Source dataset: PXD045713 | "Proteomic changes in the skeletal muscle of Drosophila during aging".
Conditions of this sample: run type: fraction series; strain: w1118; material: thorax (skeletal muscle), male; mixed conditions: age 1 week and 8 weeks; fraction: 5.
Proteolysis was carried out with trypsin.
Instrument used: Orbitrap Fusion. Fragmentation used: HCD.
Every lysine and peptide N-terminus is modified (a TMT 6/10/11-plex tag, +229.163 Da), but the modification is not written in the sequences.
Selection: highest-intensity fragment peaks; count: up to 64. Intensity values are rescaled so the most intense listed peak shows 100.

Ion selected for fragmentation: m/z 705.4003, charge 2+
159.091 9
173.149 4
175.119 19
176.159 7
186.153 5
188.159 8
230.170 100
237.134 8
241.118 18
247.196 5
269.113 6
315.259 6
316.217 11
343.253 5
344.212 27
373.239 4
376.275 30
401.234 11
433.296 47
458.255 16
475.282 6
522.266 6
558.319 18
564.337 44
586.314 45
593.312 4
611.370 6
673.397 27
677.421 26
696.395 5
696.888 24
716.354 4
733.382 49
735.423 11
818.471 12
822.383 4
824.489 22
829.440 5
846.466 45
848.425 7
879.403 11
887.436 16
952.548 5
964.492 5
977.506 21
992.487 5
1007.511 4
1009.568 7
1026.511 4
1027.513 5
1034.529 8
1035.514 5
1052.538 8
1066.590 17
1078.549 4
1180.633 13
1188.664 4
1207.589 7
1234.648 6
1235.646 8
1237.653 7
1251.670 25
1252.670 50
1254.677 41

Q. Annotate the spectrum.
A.
* 376.275 = y1
* 433.296 = y2
* 564.337 = y3
* 677.421 = y4
* 824.489 = y5
* 952.548 = y6
* 1009.568 = y7
* 1066.590 = y8
* 344.212 = b1
* 401.234 = b2
* 458.255 = b3
* 586.314 = b4
* 733.382 = b5
* 846.466 = b6
* 977.506 = b7
* 1034.529 = b8
* 716.354 = b5-NH3
* 829.440 = b6-NH3
* 316.217 = a1
* 373.239 = a2
* 558.319 = a4
* 818.471 = a6
* 696.395 = parent-H2O²⁺
* 696.888 = parent-NH3²⁺
* 230.170 = cleaved tag

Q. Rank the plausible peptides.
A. NGGQFLMGK [very strong]